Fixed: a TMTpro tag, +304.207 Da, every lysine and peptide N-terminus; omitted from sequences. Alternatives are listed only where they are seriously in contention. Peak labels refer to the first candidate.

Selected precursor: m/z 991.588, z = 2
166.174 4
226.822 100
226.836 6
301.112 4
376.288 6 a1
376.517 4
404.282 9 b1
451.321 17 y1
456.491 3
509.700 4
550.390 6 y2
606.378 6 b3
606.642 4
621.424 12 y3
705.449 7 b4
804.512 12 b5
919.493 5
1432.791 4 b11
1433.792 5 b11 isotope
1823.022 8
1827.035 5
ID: VTTVVIDDDVAVK (confident)
Formula: C76[13C]14H154N16[15N]4O28; Theoretical neutral mass: 1981.1593 Da; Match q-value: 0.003

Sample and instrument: Digest: trypsin. Acquisition instrument: Orbitrap Fusion Lumos.